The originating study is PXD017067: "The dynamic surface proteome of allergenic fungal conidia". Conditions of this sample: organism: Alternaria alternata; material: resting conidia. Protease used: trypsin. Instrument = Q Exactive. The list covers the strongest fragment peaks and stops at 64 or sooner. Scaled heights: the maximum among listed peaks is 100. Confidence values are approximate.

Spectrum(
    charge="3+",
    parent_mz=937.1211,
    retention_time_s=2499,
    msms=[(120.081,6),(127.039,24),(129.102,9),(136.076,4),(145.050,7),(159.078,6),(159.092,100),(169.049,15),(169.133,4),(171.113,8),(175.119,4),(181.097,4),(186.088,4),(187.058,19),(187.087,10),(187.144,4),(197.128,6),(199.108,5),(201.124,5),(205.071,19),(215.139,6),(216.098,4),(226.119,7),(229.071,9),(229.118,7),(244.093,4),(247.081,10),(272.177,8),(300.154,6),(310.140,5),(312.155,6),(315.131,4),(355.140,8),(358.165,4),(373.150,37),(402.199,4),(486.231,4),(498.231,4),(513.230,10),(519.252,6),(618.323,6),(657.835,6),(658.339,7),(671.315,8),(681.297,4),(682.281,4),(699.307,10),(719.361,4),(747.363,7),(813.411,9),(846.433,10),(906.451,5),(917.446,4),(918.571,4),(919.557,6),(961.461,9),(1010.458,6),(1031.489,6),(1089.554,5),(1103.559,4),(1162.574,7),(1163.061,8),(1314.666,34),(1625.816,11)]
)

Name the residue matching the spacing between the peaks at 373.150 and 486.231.
The gap comes to 113.081. The residue that fits is leucine or isoleucine (L/I), residue mass 113.084.

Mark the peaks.
175.119 -> y1; 519.252 -> y4; 618.323 -> y5; 747.363 -> y6; 846.433 -> y7; 961.461 -> y8; 1089.554 -> y9; 1314.666 -> y11; 657.835 -> y11^2; 1625.816 -> y14; 813.411 -> y14^2; 906.451 -> y15^2; 373.150 -> b3; 486.231 -> b4; 355.140 -> b3-H2O; 159.078 -> a2; 169.133 -> PV-CO internal; 171.113 -> PT-CO internal; 181.097 -> PT-H2O internal; 186.088 -> GQ internal; 197.128 -> PV internal; 199.108 -> PT internal; 201.124 -> VE-CO internal; 226.119 -> PQ internal; 229.118 -> VE internal; 312.155 -> PVD internal; 315.131 -> EGQ internal; 513.230 -> PTEGQ internal; 699.307 -> PTEGQW internal; 159.092 -> imm. W; 658.339 -> y11^2+i

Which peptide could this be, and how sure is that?
GEWIPTEGQWPVDPQKDVEVSEQR (high)

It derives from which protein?
ethanolamine-phosphate cytidylyltransferase (AA0117_g10943, A0A4Q4N4D9, Alternaria alternata), residues 9 to 32; the same sequence is also encoded elsewhere (other genes: 1).

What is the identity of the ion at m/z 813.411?
m/z 813.411 is identified as y14^2, representing the last 14 residues (PVDPQKDVEVSEQR), charge 2+.

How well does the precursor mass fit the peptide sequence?
The m/z calculates to 937.1191, so the error is +2.1 ppm.